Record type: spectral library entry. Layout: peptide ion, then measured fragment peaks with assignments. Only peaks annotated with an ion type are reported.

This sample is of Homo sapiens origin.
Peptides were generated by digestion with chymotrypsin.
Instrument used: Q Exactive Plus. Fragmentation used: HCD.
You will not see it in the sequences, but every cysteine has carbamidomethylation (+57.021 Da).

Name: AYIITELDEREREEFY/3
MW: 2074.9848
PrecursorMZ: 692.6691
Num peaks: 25
120.08 7 imm. F
136.08 64 imm. Y
182.08 4 y1
199.18 14 internal II-CO
207.11 82 a2
227.18 4 internal II
231.10 2 internal TE
235.11 60 b2
249.16 6 internal YI-CO
277.16 2 internal YI
329.15 3 y2
348.19 17 b3
514.74 4 y7 2+
570.26 2 y8-H2O 2+
579.26 28 y8 2+
636.78 3 y9 2+
743.34 3 y5
757.84 11 y11 2+
808.36 75 y12 2+
855.90 5 y13-H2O 2+
864.91 100 y13 2+
874.43 2 b14 2+
912.44 3 y14-H2O 2+
921.45 81 y14 2+
1002.98 5 y15 2+
Estimated probability: 0.99

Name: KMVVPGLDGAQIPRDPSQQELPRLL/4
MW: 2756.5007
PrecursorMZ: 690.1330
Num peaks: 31
101.07 13 imm. Q
254.16 5 internal PR
268.17 5 internal PGL
359.21 6 b3
369.19 6 internal PRD
383.19 11 internal PGLD
425.76 5 y7-H2O 2+
440.21 6 internal PGLDG
458.28 37 b4
489.79 5 y8-H2O 2+
498.34 42 y4
611.42 24 y5
612.35 9 b6
725.44 7 b7
740.47 24 y6
766.42 19 y13-NH3 2+
774.93 100 y13 2+
831.47 20 y14 2+
840.46 6 b8
868.53 15 y7
872.47 5 b17-H2O 2+
881.47 6 b17 2+
886.99 10 y15-NH3 2+
895.50 21 y15 2+
897.49 15 b9
945.50 6 b18 2+
959.53 7 y17 2+
968.52 10 b10
1017.05 5 y18 2+
1096.58 22 b11
1180.67 7 y10
Estimated probability: 0.99